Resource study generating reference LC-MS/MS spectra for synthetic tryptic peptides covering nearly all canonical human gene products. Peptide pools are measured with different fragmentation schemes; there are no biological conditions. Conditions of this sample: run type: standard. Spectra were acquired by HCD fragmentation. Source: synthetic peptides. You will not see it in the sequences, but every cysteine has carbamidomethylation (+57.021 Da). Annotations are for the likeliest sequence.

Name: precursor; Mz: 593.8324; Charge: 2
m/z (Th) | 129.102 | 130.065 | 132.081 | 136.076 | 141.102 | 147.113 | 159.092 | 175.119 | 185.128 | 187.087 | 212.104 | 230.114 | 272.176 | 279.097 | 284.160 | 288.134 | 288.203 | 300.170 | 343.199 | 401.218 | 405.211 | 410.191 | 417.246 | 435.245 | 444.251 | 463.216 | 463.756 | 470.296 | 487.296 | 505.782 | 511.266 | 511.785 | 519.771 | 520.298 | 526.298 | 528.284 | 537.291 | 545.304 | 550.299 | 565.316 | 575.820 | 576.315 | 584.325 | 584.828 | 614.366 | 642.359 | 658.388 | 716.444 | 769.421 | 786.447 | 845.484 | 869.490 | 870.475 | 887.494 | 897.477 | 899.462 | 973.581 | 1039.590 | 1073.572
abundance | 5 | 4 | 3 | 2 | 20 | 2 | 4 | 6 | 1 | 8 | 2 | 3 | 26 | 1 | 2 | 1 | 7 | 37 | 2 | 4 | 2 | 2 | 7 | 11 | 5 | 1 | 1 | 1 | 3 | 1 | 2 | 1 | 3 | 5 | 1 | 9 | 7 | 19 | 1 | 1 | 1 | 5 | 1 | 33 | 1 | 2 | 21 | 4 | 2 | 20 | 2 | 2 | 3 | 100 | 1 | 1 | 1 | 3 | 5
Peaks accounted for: 175.119 (y1), 288.203 (y2), 417.246 (y3), 545.304 (y4), 658.388 (y5), 786.447 (y6), 887.494 (y7), 444.251 (y7²⁺), 1073.572 (y8), 537.291 (y8²⁺), 300.170 (b2), 401.218 (b3), 642.359 (b5), 899.462 (b7), 769.421 (y6-NH3), 869.490 (y7-H2O), 870.475 (y7-NH3), 435.245 (y7-H2O²⁺), 511.266 (b4-H2O), 272.176 (a2), 614.366 (a5), 584.828 (p-H2O²⁺), 212.104 (TQ-H2O internal), 230.114 (TQ internal), 288.134 (WT internal), 343.199 (TQL internal), 159.092 (imm(W))
Best candidate: LWTQLQELR
Estimated probability: 99%
Also possible: none close
Molecular formula: C54H87N15O15
Calculated mass: 1185.6506 Da
Mass error: -0.3 ppm
Share of listed intensity explained: 77%
Bond coverage: 8 of 8
Neutral mass: 1185.650 Da
Order not fixed by the main ion series: none